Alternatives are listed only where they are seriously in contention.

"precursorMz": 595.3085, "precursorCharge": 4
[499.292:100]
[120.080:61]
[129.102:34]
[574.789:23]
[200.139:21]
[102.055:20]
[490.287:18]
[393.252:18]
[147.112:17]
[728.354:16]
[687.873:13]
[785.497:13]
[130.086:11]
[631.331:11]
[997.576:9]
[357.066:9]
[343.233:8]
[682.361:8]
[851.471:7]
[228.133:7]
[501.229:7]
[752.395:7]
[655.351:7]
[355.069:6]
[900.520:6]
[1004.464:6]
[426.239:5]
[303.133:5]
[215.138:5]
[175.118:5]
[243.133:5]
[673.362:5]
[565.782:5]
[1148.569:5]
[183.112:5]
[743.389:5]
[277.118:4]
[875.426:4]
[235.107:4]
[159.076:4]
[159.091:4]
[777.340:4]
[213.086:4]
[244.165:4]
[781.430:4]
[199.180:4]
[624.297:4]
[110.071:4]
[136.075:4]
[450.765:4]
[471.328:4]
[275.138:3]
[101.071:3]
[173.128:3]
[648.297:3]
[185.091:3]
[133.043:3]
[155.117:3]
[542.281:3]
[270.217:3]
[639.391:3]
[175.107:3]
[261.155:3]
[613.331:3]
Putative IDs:
1. NLKQEDFELLC[+47.9847]PDGTRKPVK, 90%
Theoretical neutral mass: 2377.1948 Da
Mass error: +4.3 ppm
Intensity explained: 80%
Cleavages seen: 13 of 19
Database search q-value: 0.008
Measured neutral mass: 2377.205 Da
Order not fixed by the main ion series: N1-L2, K3-E5, G14-R16, P18-V19
Annotation: Imm-Q (101.071), Imm-E (102.055), Imm-F (120.080), y1-H2O (129.102), y1-NH3 (130.086), y1 (147.112), internal GT (159.076), internal PD-CO (185.091), a2 (200.139), internal PD (213.086), internal EL-CO (215.138), b2 (228.133), internal EL (243.133), internal FE (277.118), y3 (343.233), y7 2+ (393.252), y8 2+ (450.765), y4 (471.328), y9-H2O 2+ (490.287), y9 2+ (499.292), internal KQED (501.229), y10-H2O 2+ (565.782), y10 2+ (574.789), b5 (613.331), y11 2+ (631.331), internal PDGTRK (655.351), y12 2+ (687.873), b6 (728.354), y13-H2O 2+ (743.389), y13 2+ (752.395), y7 (785.497), b7 (875.426), y8 (900.520), y9 (997.576), b8 (1004.464), y10 (1148.569)

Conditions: Sample from Mus musculus. Proteins from plasma digested with trypsin, peptides fractionated offline (Dionex Ultimate 3000), separated by Easy-nLC 1200 and measured on Orbitrap Exploris 480 or Q Exactive HF; DDA library runs, DIA for samples. enzyme=trypsin. Spectra were acquired by HCD fragmentation.